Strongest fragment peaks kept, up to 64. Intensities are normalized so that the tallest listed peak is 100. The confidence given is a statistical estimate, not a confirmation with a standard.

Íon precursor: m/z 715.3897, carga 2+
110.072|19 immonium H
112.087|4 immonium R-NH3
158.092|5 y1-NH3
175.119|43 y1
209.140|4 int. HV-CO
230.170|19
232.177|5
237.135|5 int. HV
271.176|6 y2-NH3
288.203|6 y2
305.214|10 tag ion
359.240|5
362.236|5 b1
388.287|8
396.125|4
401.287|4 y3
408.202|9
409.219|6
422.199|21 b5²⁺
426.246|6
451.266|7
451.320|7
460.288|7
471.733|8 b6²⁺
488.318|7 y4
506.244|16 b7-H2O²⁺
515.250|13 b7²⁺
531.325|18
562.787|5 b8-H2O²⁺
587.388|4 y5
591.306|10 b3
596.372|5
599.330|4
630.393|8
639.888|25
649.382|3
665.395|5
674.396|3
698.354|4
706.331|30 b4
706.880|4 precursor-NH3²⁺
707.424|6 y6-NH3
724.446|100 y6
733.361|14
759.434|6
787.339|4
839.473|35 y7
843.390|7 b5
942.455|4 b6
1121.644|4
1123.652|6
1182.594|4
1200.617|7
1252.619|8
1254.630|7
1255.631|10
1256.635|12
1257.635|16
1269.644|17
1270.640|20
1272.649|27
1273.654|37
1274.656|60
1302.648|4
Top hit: (tmtpro)-GNDDHVSLIR [near certain, 99%]
Elemental formula: C54[13C]7H101N17[15N]2O20; Monoisotopic mass: 1428.7646 Da; Cleavages seen: 8 of 9; Residues whose order the peaks leave open: N2-D3

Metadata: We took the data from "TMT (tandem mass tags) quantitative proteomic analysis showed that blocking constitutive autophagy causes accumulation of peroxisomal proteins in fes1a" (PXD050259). The sample analysed here came from Arabidopsis thaliana. The sample: material: seedlings; medium: MS solid medium. Cleaved with trypsin. Acquisition details: instrument Q Exactive HF, fragmentation HCD.